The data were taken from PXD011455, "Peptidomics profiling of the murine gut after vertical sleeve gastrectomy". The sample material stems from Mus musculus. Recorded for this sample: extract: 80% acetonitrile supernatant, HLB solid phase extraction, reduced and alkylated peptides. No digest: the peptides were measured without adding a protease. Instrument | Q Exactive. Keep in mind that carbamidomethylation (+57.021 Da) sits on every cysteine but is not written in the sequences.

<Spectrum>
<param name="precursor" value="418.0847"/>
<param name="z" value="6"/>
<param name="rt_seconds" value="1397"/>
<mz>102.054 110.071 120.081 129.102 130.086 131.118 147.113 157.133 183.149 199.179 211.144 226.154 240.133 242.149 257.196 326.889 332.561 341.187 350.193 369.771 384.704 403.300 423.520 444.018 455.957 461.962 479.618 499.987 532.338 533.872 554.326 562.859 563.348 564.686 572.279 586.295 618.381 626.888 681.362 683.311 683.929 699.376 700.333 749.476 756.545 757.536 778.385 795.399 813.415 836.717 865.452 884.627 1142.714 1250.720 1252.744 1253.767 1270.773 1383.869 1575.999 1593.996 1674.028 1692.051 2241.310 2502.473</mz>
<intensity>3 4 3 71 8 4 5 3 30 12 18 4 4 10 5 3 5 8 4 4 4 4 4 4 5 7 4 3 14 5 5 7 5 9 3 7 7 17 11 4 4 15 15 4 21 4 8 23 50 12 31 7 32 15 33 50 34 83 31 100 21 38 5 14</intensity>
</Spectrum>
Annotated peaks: 147.113 (y1) | 403.300 (y3) | 756.545 (y6) | 884.627 (y7) | 1142.714 (y9) | 1270.773 (y10) | 1383.869 (y11) | 461.962 (y11(3+)) | 1593.996 (y13) | 242.149 (b2) | 699.376 (b6) | 350.193 (b6(2+)) | 813.415 (b7) | 129.102 (y1-H2O) | 130.086 (y1-NH3) | 257.196 (y2-H2O) | 562.859 (y9-H2O(2+)) | 563.348 (y9-NH3(2+)) | 1253.767 (y10-NH3) | 626.888 (y10-H2O(2+)) | 683.929 (y11-NH3(2+)) | 1575.999 (y13-H2O) | 1674.028 (y14-NH3) | 681.362 (b6-H2O) | 341.187 (b6-H2O(2+)) | 795.399 (b7-H2O) | 865.452 (b15-H2O(2+)) | 183.149 (int(PI-CO)) | 211.144 (int(PI)) | 226.154 (int(KP)) | 102.054 (imm(E))
Candidate sequences:
1. LQREATNPPIIQEEKPKKKKK (confident)
Theoretical neutral mass: 2502.4646 Da | Share of listed intensity explained: 73% | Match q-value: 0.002 | Protein match: Protein disulfide-isomerase A3 (Pdia3, P27773) | Protein's organism: Mus musculus | Neutral mass: 2502.465 Da | Order taken from the database: L1-Q2, R3-T6, P9-I10, P16-K18